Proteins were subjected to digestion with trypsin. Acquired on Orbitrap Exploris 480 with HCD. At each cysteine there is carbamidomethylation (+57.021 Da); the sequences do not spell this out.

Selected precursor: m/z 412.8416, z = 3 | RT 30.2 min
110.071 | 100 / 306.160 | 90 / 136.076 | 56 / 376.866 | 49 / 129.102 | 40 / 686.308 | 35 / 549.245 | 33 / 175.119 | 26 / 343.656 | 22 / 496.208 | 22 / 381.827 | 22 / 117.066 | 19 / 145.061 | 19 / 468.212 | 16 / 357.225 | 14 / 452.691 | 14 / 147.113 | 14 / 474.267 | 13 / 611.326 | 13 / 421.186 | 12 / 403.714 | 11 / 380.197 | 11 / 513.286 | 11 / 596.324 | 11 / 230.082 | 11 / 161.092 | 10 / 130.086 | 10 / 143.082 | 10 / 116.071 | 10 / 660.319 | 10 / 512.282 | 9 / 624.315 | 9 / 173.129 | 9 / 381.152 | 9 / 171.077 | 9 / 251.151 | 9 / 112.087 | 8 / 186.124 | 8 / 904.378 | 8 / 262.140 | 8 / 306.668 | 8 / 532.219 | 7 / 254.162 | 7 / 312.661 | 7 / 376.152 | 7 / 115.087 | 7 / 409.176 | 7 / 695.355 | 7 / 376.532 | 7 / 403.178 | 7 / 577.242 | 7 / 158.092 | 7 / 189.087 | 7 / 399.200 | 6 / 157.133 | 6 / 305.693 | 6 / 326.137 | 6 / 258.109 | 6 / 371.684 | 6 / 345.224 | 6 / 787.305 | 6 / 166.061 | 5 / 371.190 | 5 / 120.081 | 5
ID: GSTSSMHQDMR (high)
Theoretical neutral mass: 1235.5023 Da
Error: +0.5 ppm
Cleavages seen: 9 of 10
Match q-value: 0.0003
Neutral mass: 1235.503 Da
Order not shown by the fragments: G1-S2
Annotated peaks: 175.119 = y1 | 306.160 = y2 | 421.186 = y3 | 549.245 = y4 | 686.308 = y5 | 343.656 = y5++ | 409.176 = y6++ | 904.378 = y7 | 452.691 = y7++ | 496.208 = y8++ | 145.061 = b2 | 158.092 = y1-NH3 | 403.178 = y3-H2O | 532.219 = y4-NH3 | 117.066 = a2 | 161.092 = int(ST-CO) | 171.077 = int(ST-H2O) | 189.087 = int(ST) | 381.152 = int(HQD) | 110.071 = imm. H | 112.087 = imm. R-NH3